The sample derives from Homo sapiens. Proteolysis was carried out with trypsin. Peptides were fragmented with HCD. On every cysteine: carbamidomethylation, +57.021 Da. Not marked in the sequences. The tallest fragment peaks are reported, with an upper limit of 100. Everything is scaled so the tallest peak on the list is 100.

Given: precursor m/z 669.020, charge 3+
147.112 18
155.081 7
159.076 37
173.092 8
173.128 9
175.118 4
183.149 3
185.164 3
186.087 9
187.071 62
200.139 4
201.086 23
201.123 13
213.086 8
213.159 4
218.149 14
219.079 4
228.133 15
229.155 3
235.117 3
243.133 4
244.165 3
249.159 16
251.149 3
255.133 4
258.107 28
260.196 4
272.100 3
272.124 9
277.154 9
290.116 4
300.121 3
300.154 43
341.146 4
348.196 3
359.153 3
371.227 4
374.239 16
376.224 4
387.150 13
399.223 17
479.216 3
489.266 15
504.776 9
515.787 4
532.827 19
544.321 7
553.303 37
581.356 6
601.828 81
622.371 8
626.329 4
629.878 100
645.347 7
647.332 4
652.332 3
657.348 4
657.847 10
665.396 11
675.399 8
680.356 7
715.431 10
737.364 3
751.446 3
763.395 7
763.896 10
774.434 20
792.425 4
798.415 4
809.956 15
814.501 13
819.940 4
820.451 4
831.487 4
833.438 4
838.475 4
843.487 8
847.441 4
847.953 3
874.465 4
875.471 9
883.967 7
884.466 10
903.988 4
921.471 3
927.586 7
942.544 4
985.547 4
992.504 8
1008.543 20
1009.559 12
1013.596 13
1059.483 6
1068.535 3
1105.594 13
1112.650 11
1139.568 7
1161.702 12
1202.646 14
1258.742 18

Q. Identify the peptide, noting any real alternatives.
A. DAAEASMAPPHLVLLN[Deamidated]GVAK (confidence 99%)

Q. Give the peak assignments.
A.
| m/z | ion |
|---|---|
| 147.112 | y1 |
| 218.149 | y2 |
| 374.239 | y4 |
| 489.266 | y5 |
| 715.431 | y7 |
| 814.501 | y8 |
| 927.586 | y9 |
| 532.827 | y10++ |
| 1161.702 | y11 |
| 581.356 | y11++ |
| 1258.742 | y12 |
| 629.878 | y12++ |
| 665.396 | y13++ |
| 774.434 | y15++ |
| 809.956 | y16++ |
| 874.465 | y17++ |
| 187.071 | b2 |
| 258.107 | b3 |
| 387.150 | b4 |
| 200.139 | y2-H2O |
| 201.123 | y2-NH3 |
| 159.076 | a2 |
| 359.153 | a4 |
| 173.092 | int. AE-CO |
| 185.164 | int. LV-CO |
| 201.086 | int. AE |
| 213.159 | int. LV |
| 219.079 | int. SM |
| 228.133 | int. GVA |
| 235.117 | int. PH |
| 251.149 | int. HL |
| 272.124 | int. AAE |
| 290.116 | int. ASM |
| 399.223 | int. LLN[Deamidated]G |
| 544.321 | int. PPHLV |

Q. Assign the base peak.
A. For m/z 629.878, the assignment is y12++: the last 12 residues (PPHLVLLNGVAK), charge 2+.

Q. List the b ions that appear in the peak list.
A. b2, b3 and b4.